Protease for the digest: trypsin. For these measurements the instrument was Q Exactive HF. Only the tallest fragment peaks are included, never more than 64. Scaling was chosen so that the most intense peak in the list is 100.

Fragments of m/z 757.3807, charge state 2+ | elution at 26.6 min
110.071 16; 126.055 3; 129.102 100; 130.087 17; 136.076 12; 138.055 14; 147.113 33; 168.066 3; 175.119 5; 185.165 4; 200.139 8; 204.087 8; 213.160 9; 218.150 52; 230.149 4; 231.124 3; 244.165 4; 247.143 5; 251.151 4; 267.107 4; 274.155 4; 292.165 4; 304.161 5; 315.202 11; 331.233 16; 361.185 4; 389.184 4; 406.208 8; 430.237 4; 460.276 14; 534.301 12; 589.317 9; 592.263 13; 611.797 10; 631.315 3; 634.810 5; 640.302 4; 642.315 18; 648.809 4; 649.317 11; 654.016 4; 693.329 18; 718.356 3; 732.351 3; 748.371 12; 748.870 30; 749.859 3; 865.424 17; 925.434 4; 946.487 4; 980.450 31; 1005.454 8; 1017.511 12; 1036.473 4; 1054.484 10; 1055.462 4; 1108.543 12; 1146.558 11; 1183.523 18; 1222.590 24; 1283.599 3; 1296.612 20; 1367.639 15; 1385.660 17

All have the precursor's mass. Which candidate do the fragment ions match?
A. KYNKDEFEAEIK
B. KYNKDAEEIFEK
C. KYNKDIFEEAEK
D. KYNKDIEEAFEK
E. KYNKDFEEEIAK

It is E, KYNKDFEEEIAK.

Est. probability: 99%
Fragment ions:
147.113 y1 +K
218.150 y2 +A
331.233 y3 +I
460.276 y4 +E
589.317 y5 +E
718.356 y6 +E
865.424 y7 +F
980.450 y8 +D
1108.543 y9 +K
1222.590 y10 +N
611.797 y10++
1385.660 y11 +Y
693.329 y11++
292.165 b2 +KY
406.208 b3 +N
534.301 b4 +K
925.434 b7 +DFE
1054.484 b8 +E
1183.523 b9 +E
592.263 b9++
1296.612 b10 +I
648.809 b10++
1367.639 b11 +A
129.102 y1-H2O
130.087 y1-NH3
200.139 y2-H2O
274.155 b2-H2O
389.184 b3-NH3
631.315 b5-H2O
1036.473 b8-H2O
640.302 b10-NH3++
748.371 precursor-H2O++
748.870 precursor-NH3++
136.076 imm Y
Probable second peptide in the scan: TKHEATIADLEER/2 at m/z 756.89, with y1 175.119, b2 230.149, y2 304.161, y6 732.351, y8 946.487, y9 1017.511, y10 1146.558